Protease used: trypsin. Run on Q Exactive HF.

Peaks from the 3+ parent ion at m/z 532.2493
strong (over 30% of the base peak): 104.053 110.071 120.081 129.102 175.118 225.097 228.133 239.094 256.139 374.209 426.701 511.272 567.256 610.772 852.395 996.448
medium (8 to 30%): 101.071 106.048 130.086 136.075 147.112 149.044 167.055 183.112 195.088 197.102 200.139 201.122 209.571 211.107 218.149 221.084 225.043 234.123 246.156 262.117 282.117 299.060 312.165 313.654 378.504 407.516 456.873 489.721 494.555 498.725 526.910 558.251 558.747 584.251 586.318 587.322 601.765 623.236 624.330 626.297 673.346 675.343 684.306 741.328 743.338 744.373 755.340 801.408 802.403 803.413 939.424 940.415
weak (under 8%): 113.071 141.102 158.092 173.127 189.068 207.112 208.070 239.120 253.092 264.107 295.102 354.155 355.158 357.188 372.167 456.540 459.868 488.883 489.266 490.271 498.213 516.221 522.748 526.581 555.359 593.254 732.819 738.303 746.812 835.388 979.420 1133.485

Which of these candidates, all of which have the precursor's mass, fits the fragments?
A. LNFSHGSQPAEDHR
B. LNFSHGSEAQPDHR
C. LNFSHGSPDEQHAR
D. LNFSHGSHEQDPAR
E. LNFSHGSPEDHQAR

It is E, LNFSHGSPEDHQAR.

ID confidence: 99%
Annotation:
immonium Q 101.07
immonium H 110.07
immonium F 120.08
y1-NH3+ 158.09
y1+ 175.12
int(HG) 195.09
int(SH-CO) 197.10
a2+ 200.14
b2-NH3+ 211.11
int(SH) 225.10
b2+ 228.13
int(NF-CO) 234.12
y2+ 246.16
int(DH) 253.09
y4++ 256.14
int(NF) 262.12
int(SHG-H2O) 264.11
int(SHG) 282.12
y5++ 313.65
int(FSH-H2O) 354.16
b3-H2O+ 357.19
int(FSH) 372.17
y11+++ 407.52
y7++ 426.70
y12+++ 456.54
y12+++ isotope 456.87
y9-H2O++ 489.72
y13+++ 494.56
y9++ 498.73
y4+ 511.27
y10-H2O++ 558.25
y10-NH3++ 558.75
y10++ 567.26
y11-H2O++ 601.77
y11++ 610.77
y5+ 626.30
y12++ 684.31
y13-NH3++ 732.82
y13++ 741.33
b7+ 743.34
y6+ 755.34
y7+ 852.40
y8+ 939.42
y9-NH3+ 979.42
y9+ 996.45
Likely also present: AGMGASPDGVAK [z=2] - y1+ 147.11, y2+ 218.15, y5+ 489.27, y6+ 586.32, y7+ 673.35, y9+ 801.41